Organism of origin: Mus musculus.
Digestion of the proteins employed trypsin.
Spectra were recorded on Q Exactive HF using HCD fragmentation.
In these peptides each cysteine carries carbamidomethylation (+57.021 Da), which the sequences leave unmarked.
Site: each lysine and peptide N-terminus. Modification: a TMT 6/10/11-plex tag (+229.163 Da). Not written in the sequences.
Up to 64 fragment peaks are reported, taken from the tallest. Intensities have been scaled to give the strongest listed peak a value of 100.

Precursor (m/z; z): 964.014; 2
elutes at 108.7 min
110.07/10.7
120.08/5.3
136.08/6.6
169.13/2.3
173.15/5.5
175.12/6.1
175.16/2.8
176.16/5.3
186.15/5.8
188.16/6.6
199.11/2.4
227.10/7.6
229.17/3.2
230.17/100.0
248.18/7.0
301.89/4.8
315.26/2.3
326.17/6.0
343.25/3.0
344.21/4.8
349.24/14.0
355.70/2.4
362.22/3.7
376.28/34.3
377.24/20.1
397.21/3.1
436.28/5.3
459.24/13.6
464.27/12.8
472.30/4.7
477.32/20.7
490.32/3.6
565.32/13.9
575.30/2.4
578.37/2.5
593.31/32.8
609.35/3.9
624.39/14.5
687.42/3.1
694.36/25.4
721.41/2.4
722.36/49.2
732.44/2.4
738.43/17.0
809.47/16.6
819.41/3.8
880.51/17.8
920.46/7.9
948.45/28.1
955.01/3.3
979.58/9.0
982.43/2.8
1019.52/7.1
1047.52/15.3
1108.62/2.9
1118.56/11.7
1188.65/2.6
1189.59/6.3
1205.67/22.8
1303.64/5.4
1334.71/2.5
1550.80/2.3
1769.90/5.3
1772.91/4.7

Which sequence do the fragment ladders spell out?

Neutral precursor mass: 1926.013 Da, from m/z 964.014 at charge 2+.

y series, reading in from the C-terminus, initial value water plus a proton (19.018):
y1 376.28: +357.26 = K(+229.16)
y2 477.32: +101.04 = T
y3 624.39: +147.07 = F
y4 738.43: +114.04 = N
y5 809.47: +71.04 = A
y6 880.51: +71.04 = A
y7 979.58: +99.07 = V
y8 1108.62: +129.04 = E
y9 1205.67: +97.05 = P
y10 1334.71: +129.04 = E
y12 1550.80: +216.09 = tentatively D + T, or E + S, order unknown
MH+ minus the last y ion: 376.22 = F with the terminal +229.16

Reading the b ions from the N-terminus, with a proton (1.007) as the start:
b1 377.24: +376.23 = F with the terminal +229.16
b2 464.27: +87.03 = S
b3 593.31: +129.04 = E
b4 722.36: +129.05 = E
b5 819.41: +97.05 = P
b6 948.45: +129.04 = E
b7 1047.52: +99.07 = V
b8 1118.56: +71.04 = A
b9 1189.59: +71.03 = A
b10 1303.64: +114.05 = N
The whole peptide (MH+ - H2O) lies 605.37 above the last b ion, matching residues not identified by this step

FSEEPEVAANFTK matches; calculated mass 1926.014 Da.

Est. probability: 99%
Fragment assignments:
376.28 → y1
477.32 → y2
624.39 → y3
738.43 → y4
809.47 → y5
880.51 → y6
979.58 → y7
1108.62 → y8
1205.67 → y9
1334.71 → y10
1550.80 → y12
377.24 → b1
464.27 → b2
593.31 → b3
722.36 → b4
819.41 → b5
948.45 → b6
1047.52 → b7
1118.56 → b8
1189.59 → b9
1303.64 → b10
721.41 → y4-NH3
1188.65 → y9-NH3
575.30 → b3-H2O
349.24 → a1
436.28 → a2
565.32 → a3
694.36 → a4
920.46 → a6
1019.52 → a7
955.01 → prec-H2O++
199.11 → int. EP-CO
227.10 → int. EP
326.17 → int. PEV
397.21 → int. PEVA
120.08 → F immonium
230.17 → intact tag